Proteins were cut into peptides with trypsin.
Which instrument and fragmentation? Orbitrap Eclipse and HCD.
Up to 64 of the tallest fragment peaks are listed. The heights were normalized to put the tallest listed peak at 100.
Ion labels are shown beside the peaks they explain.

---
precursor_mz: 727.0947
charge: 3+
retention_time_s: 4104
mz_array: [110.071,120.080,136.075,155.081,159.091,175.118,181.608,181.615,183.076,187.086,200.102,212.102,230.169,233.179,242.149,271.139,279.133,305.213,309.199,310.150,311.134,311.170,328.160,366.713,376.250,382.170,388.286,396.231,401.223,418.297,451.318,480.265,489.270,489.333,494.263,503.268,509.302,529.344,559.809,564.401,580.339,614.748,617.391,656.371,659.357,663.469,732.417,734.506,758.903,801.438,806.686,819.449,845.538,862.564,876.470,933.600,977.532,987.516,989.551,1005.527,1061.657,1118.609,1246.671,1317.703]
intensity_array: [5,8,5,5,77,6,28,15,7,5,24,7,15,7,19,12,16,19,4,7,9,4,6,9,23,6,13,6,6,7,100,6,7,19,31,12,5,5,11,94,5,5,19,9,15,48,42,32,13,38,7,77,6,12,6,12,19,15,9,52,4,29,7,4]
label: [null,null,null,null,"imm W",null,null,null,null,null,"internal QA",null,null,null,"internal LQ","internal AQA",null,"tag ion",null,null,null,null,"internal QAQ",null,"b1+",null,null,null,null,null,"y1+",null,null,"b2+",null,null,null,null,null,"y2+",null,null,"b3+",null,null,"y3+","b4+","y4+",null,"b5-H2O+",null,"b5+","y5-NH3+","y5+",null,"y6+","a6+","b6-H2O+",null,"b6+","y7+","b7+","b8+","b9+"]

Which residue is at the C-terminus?
The residue is lysine (K).

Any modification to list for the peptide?
Yes, modified as follows: a TMTpro tag on the N-terminus and a TMTpro tag on K14.

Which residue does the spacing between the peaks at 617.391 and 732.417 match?
Taking the difference yields 115.026, in agreement with aspartate (D), residue mass 115.027.

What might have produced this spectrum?
(tmtpro)-ALQDSWLQAQAVLK(tmtpro) (0.99)

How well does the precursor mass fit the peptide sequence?
Referenced to the computed m/z of 727.0959, the error is -1.6 ppm.

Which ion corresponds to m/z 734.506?
The signal at m/z 734.506 is annotated y4+: the last 4 residues (AVLK), charge 1+.